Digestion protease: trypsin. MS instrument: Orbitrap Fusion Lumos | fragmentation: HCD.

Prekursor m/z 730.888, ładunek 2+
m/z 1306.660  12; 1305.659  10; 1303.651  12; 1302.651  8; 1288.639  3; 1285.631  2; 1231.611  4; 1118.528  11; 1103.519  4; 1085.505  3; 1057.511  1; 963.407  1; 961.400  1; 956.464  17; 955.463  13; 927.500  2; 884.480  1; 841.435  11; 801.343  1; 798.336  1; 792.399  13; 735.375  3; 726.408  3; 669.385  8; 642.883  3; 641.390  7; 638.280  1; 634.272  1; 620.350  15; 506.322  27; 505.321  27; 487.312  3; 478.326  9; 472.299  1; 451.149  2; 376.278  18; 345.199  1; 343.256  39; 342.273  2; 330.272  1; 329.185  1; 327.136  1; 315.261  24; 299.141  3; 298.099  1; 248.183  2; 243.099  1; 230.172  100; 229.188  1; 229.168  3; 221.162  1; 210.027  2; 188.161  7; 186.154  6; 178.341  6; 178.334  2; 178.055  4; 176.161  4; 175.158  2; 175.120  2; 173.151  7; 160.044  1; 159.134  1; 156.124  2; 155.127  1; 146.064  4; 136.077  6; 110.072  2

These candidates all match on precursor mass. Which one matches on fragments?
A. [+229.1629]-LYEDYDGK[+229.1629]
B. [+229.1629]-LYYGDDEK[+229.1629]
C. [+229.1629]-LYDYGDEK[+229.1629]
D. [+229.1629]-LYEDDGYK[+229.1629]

B, [+229.1629]-LYYGDDEK[+229.1629].

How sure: 99%
Peak annotations:
Imm-Y 136.077
whole tag 230.172
int(YY-CO) 299.141
a1 315.261
int(YY) 327.136
b1 343.256
y1 376.278
int(YGDD) 451.149
a2 478.326
y2-H2O 487.312
y2 505.321
b2 506.322
y3 620.350
a3 641.390
b3 669.385
b4 726.408
y4 735.375
y5 792.399
b5 841.435
y6 955.463
b6 956.464
a7 1057.511
b7 1085.505
y7 1118.528